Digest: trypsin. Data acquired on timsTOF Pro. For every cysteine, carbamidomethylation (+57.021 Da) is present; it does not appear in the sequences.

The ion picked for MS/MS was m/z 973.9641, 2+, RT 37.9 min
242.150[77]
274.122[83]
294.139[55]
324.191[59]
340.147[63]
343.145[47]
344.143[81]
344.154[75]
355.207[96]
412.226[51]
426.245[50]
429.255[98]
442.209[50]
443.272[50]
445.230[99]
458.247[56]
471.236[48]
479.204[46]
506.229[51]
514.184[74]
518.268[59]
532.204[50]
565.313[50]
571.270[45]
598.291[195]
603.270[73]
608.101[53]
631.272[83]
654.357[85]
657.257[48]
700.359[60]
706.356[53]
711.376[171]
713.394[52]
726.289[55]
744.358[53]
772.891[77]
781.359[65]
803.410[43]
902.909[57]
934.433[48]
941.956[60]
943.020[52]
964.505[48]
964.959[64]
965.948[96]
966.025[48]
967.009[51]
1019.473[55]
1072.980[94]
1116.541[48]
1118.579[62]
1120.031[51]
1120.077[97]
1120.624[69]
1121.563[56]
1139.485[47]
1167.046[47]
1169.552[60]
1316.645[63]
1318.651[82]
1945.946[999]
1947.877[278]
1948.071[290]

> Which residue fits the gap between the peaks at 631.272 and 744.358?
They sit 113.086 apart, and that matches leucine or isoleucine (L/I) (residue mass 113.084).

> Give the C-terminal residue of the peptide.
Residue: lysine (K).

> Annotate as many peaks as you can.
355.207: y3
412.226: y4
598.291: y6
711.376: y7
1316.645: y12
532.204: b4
631.272: b5
744.358: b6
964.959: precursor-18(2+)

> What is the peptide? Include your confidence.
EICEVLDDYVIGQ[+0.9840]GHAK (prob. 95%)

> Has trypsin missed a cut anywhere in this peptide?
No, none.

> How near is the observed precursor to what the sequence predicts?
Calc. m/z 973.9618, error +2.3 ppm.

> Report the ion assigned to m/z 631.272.
You are looking at b5 at m/z 631.272, which corresponds to the first 5 residues (EICEV), charge 1+.